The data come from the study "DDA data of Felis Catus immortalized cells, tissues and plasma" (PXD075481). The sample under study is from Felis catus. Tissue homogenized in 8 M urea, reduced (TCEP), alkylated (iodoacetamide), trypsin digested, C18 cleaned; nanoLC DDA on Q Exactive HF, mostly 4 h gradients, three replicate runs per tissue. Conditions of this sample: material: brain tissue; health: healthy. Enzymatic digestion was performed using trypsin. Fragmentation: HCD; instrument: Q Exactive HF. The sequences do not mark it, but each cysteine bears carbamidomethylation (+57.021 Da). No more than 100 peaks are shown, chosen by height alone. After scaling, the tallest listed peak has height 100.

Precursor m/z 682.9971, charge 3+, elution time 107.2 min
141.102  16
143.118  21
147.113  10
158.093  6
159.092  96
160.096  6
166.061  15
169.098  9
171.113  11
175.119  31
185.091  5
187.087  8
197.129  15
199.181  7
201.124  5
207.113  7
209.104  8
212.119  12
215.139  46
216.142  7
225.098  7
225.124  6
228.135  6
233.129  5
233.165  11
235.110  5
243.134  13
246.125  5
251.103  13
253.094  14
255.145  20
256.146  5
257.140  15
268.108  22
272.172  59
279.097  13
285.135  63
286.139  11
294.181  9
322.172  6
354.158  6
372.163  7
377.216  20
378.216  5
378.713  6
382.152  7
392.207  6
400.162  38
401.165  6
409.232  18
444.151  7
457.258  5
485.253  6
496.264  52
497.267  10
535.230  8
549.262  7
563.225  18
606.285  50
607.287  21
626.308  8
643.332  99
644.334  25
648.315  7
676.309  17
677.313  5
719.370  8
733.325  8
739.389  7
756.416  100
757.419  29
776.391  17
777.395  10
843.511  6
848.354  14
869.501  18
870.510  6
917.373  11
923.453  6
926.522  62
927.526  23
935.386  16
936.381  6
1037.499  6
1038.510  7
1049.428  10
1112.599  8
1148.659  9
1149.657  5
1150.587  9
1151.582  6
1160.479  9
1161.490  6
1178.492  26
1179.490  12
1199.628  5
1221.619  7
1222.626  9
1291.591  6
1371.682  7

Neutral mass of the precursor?
Mass (neutral) 2045.969 Da, computed as (m/z − 1.00728) × 3.

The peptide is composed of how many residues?
A total of 17 residues.

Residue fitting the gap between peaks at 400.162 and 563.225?
Spacing 163.063 -> tyrosine (Y), residue mass 163.063.

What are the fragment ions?
175.119: y1, 272.172: y2, 409.232: y3, 496.264: y4, 643.332: y5, 322.172: y5++, 756.416: y6, 378.713: y6++, 869.501: y7, 926.522: y8, 1112.599: y9, 1199.628: y10, 1371.682: y12, 285.135: b2, 400.162: b3, 563.225: b4, 676.309: b5, 733.325: b6, 848.354: b7, 935.386: b8, 1178.492: b10, 158.093: y1-NH3, 255.145: y2-NH3, 392.207: y3-NH3, 626.308: y5-NH3, 739.389: y6-NH3, 382.152: b3-H2O, 917.373: b8-H2O, 1160.479: b10-H2O, 257.140: a2, 372.163: a3, 535.230: a4, 648.315: a5, 143.118: internal LG-CO, 171.113: internal LG, 207.113: internal FS-CO, 225.098: internal SH, 235.110: internal FS, 251.103: internal DY-CO, 253.094: internal HD, 279.097: internal DY, 286.139: internal LGD, 485.253: internal LFSH, 159.092: imm W, 160.096: imm W isotope, 256.146: y2-NH3 isotope, 401.165: b3 isotope, 497.267: y4 isotope, 644.334: y5 isotope, 677.313: b5 isotope, 757.419: y6 isotope, 870.510: y7 isotope, 927.526: y8 isotope, 936.381: b8 isotope, 1161.490: b10-H2O isotope, 1179.490: b10 isotope

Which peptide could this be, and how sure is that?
{"FHDYLGDSWGILFSHPR": 0.99}
Probably co-isolated: ELFSPLHALNFGIGGDTTR, charge 3, m/z 682.36; its peaks: 243.134: b2, 377.216: y3, 549.262: y5, 606.285: y6, 719.370: y7, 776.391: y8, 923.453: y9, 1037.499: y10, 1150.587: y11, 1221.619: y12